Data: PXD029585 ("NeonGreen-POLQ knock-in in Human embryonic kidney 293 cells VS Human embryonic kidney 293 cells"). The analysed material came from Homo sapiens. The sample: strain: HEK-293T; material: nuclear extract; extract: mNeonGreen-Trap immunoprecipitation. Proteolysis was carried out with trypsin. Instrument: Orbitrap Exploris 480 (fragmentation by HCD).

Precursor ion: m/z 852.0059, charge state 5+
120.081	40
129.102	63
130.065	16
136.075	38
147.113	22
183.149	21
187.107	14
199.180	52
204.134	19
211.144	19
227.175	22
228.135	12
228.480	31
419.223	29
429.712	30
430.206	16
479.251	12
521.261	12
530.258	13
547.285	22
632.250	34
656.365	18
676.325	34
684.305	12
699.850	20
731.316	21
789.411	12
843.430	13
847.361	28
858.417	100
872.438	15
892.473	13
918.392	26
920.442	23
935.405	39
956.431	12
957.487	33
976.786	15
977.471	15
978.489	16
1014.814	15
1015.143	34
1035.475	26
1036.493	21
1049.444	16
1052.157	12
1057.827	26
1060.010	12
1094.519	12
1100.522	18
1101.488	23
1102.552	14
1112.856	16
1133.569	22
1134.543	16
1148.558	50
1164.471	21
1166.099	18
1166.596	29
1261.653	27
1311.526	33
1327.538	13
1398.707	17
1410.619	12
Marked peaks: y1 +K = 147.11 | y2 +G = 204.13 | y5 +GSA = 419.22 | y6 +Q = 547.29 | y7 +E = 676.33 | y8 +I = 789.41 | y9 +M = 920.44 | y10 +D = 1035.48 | y11 +L = 1148.56 | y12 +I = 1261.65 | y13 +H = 1398.71 | y13++ = 699.85 | y18++ = 978.49 | y19++ +Y = 1060.01 | y20++ +F = 1133.57 | y27+++ = 1014.81 | y28+++ +E = 1057.83 | y29+++ +Q = 1100.52 | b2 +LI = 227.18 | b6 = 656.37 | b8 +SD = 858.42 | b8++ = 429.71 | b9 +V = 957.49 | b9++ = 479.25 | b29+++ = 1112.86 | y1-H2O = 129.10 | y2-NH3 = 187.11 | y6-NH3 = 530.26 | a2 = 199.18 | int VQ = 228.14 | immonium F = 120.08 | immonium Y = 136.08 | y27+++ iso1 = 1015.14
Best hit: LIKDDASDVQEDSAMEDKFYSLDELHILDMIEQGSAGK
How sure: secure
Modifications: none; Molecular formula: C182H287N45O68S2; Precursor mass error: +2.5 ppm; Matched intensity: 60%; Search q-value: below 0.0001; Protein: E3 ubiquitin-protein ligase DZIP3 (DZIP3, Q86Y13); Protein's organism: Homo sapiens; Observed mass: 4254.993 Da; Order not fixed by the main ion series: K3-A6, S7-D8, D12-K18, S21-L25, G34-A36
Apparently also in the isolation window: GAQAM[Oxidation]QFGQPLVFDMAYENYMK [z=3] - y5 = 684.31 | y6 = 847.36 | b9 = 935.41 | y8 = 1049.44 | y9 = 1164.47